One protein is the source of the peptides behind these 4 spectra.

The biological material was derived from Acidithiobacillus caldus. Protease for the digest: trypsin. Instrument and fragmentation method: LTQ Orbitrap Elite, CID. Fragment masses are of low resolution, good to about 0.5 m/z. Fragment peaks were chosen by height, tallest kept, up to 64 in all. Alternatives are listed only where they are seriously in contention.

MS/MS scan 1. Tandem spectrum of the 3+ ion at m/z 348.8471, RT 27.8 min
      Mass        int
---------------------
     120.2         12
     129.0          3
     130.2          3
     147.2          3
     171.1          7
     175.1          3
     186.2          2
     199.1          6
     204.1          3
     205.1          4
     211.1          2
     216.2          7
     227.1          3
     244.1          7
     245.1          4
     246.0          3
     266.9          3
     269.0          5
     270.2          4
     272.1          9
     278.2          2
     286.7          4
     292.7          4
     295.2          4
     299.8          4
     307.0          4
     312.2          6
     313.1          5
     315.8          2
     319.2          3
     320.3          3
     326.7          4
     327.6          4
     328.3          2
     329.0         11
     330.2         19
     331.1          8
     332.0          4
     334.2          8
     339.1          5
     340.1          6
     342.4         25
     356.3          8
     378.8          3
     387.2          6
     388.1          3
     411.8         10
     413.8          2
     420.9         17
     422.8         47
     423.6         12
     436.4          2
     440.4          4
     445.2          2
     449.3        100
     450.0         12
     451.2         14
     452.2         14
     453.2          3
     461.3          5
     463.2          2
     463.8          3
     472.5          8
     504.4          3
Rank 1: FGELHAQSR
Conf.: 0.99
Not ruled out: none found
Matched peaks:
- 120.2: imm(F)
- 175.1: y1
- 205.1: b2
- 334.2: b3
- 356.3: y6++
- 411.8: y7-H2O++
- 420.9: y7++
- 449.3: y8++
- 461.3: y4

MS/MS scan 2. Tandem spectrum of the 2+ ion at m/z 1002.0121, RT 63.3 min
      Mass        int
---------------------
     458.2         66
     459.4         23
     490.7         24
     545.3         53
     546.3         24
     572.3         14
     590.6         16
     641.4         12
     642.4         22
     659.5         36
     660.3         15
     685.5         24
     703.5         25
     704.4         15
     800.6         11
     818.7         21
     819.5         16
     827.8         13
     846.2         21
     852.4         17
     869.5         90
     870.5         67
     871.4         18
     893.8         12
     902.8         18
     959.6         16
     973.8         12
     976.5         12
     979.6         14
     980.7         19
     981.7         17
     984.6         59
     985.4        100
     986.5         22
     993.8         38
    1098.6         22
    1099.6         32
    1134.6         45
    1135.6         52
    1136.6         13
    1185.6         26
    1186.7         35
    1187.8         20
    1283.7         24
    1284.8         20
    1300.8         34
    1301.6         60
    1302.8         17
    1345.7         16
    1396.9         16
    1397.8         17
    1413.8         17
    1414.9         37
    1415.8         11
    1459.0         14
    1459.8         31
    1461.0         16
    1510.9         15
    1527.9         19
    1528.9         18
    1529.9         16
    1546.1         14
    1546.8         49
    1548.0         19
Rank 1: VTLYLLDSNDPLNSPADR
Conf.: 0.99
Not ruled out: none found
Matched peaks:
- 458.2: y4
- 545.3: y5
- 546.3: y5 isotope
- 572.3: b5-H2O
- 641.4: y6-H2O
- 642.4: y6-NH3
- 659.5: y6
- 660.3: y6 isotope
- 685.5: b6-H2O
- 703.5: b6
- 704.4: b6 isotope
- 852.4: y8-NH3
- 869.5: y8
- 984.6: y9
- 1098.6: y10
- 1134.6: b10
- 1185.6: y11
- 1300.8: y12
- 1413.8: y13

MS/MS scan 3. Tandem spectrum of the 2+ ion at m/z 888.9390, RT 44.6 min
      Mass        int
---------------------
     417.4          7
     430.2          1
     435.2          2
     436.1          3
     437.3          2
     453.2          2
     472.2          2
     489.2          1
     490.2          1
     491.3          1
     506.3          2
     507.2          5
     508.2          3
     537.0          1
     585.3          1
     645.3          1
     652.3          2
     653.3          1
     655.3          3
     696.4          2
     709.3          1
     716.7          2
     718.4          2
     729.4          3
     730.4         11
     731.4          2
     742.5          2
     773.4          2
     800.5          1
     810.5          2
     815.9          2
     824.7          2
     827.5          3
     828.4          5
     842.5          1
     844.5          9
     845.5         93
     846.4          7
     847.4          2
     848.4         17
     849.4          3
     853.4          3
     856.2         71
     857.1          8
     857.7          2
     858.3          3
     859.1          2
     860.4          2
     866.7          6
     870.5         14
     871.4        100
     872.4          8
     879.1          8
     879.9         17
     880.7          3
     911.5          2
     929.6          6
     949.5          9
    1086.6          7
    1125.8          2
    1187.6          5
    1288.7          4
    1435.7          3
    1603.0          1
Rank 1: AGNVFTTHTPVSAGFDR
Conf.: 0.99
Not ruled out: none found
Matched peaks:
- 472.2: b5-NH3
- 652.3: y6
- 718.4: y13++
- 810.5: b8-H2O
- 828.4: b8
- 844.5: y16-H2O++
- 848.4: y8
- 849.4: y8 isotope
- 853.4: y16++
- 879.9: precursor-H2O++
- 911.5: b9-H2O
- 929.6: b9
- 949.5: y9
- 1086.6: y10
- 1125.8: b11
- 1187.6: y11
- 1288.7: y12
- 1435.7: y13

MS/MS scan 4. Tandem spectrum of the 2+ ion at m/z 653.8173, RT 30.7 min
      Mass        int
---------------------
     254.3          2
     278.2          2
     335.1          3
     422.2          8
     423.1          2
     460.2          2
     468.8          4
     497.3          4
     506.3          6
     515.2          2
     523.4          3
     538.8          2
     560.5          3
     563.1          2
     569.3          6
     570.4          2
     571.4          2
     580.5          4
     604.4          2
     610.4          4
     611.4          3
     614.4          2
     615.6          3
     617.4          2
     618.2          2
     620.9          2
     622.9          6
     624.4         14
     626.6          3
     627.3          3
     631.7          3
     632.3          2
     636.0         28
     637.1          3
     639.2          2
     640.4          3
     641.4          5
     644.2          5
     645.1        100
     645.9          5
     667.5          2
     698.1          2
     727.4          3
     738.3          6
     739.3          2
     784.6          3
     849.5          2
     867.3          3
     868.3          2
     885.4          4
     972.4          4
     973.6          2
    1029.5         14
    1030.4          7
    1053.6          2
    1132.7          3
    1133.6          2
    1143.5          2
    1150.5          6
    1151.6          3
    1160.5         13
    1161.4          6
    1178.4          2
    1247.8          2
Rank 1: RPWEASGTSGMK
Conf.: 0.99
Not ruled out: none found
Matched peaks:
- 278.2: y2
- 335.1: y3
- 422.2: y4 or b3-H2O
- 569.3: b4
- 570.4: b4 isotope
- 640.4: b5
- 645.1: precursor-H2O++
- 727.4: b6
- 738.3: y8
- 739.3: y8 isotope
- 885.4: b8
- 972.4: b9
- 973.6: b9 isotope
- 1029.5: b10
- 1030.4: b10 isotope
- 1143.5: b11-NH3
- 1150.5: y11
- 1151.6: y11 isotope
- 1160.5: b11
- 1161.4: b11 isotope

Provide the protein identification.
Alpha-glucan phosphorylase (BAE27_13410, A0A1E7YJX5).

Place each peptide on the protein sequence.
VTLYLLDSNDPLNSPADR (214-231), AGNVFTTHTPVSAGFDR (305-321), RPWEASGTSGMK (594-605), FGELHAQSR (742-750).

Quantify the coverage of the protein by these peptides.
The protein has 841 residues and they cover 56 of them (7%).